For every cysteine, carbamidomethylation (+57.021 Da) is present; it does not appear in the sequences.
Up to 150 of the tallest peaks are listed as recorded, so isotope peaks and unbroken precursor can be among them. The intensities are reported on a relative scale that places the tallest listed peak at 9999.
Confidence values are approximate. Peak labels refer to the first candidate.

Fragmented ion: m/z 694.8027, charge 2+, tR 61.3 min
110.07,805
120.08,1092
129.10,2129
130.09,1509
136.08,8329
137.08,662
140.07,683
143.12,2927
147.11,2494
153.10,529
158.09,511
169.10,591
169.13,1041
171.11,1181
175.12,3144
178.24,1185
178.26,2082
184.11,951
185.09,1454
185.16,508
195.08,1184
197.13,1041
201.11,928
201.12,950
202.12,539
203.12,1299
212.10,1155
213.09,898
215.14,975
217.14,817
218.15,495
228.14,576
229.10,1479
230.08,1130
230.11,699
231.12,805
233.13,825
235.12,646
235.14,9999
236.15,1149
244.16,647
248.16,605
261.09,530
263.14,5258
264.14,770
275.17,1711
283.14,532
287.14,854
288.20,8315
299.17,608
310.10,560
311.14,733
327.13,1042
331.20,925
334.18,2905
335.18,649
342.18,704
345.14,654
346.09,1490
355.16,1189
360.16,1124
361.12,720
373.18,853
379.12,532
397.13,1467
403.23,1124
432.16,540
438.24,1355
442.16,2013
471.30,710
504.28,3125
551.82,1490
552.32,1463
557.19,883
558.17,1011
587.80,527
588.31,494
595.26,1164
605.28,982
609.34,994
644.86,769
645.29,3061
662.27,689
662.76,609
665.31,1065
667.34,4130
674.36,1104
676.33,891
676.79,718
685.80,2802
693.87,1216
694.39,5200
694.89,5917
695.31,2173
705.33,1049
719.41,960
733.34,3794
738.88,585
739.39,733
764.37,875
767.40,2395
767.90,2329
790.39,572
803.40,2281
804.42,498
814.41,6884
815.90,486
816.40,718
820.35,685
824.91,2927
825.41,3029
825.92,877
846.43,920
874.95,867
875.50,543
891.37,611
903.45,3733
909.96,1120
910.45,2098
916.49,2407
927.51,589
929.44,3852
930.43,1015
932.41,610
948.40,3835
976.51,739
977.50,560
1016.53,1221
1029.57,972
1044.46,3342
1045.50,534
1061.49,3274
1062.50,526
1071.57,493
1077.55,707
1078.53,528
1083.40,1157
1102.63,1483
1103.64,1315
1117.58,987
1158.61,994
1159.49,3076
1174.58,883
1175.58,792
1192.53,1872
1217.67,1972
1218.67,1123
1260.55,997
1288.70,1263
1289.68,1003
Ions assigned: 120.08 = immonium F | 136.08 = immonium Y | 137.08 = immonium Y isotope | 158.09 = y1-17 | 175.12 = y1 | 202.12 = a2 | 212.10 = b2-18 | 213.09 = b2-17 | 230.11 = b2 | 288.20 = y2 | 327.13 = b3-18 | 334.18 = y5^2+ | 345.14 = b3 | 346.09 = internal-DDD | 403.23 = y3 | 442.16 = b4-18 | 504.28 = y4 | 557.19 = b5-18 | 558.17 = b5-17 | 667.34 = y5 | 685.80 = p-18^2+ | 814.41 = y6 | 929.44 = y7 | 1044.46 = y8 | 1083.40 = b9-18 | 1159.49 = y9 | 1260.55 = y10
Candidate: QTDDDFYTDLR (confidence 99%)
PTMs: none
Molecular formula: C59H85N15O24
Theoretical neutral mass: 1387.5892 Da
Precursor mass error: +1.2 ppm
Intensity explained: 29%
Bond coverage: 10 of 10
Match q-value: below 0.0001
Order not fixed by the main ion series: none
Probably mixed in: YVAVDGGMADNIRPALYGAK, charge 3, m/z 694.36; its peaks: 147.11 = y1 | 218.15 = y2 | 263.14 = b2 | 275.17 = y3 | 438.24 = y4 | 719.41 = y7 | 1102.63 = y10 | 1217.67 = y11 | 1288.70 = y12

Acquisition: Species: Moorella thermoacetica ATCC 39073. Recorded for this sample: strain: ATCC 39073. Cleaved with trypsin. For these measurements the instrument was Orbitrap Fusion Lumos and fragmentation was done by HCD.